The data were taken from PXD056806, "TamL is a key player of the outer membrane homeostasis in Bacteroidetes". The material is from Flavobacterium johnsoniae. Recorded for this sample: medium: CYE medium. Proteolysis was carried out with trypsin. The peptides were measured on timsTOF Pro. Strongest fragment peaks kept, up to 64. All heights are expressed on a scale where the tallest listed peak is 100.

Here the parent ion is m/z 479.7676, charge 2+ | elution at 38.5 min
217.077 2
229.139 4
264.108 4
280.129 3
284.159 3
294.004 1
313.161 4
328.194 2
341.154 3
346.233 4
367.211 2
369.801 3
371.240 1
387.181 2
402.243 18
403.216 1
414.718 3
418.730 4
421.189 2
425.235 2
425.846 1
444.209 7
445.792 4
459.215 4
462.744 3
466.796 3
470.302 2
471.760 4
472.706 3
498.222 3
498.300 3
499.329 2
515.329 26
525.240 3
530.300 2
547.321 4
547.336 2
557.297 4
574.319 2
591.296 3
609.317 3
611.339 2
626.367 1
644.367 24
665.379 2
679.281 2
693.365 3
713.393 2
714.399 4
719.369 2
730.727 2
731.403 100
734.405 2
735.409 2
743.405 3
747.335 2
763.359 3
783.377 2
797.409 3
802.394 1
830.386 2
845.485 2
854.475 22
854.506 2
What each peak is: {"y4": 402.243, "y5 +L": 515.329, "y6 +E": 644.367, "y7 +S": 731.403, "b4": 444.209, "b5 +L": 557.297, "y3-NH3": 328.194, "y5-NH3": 498.300, "y6-H2O": 626.367, "y7-H2O": 713.393}
Rank 1: NISELGGIR
Probability correct: 99%
Chemical formula: C40H71N13O14
Theoretical neutral mass: 957.5243 Da
Precursor mass error: -3.9 ppm
Bond coverage: 4 of 8
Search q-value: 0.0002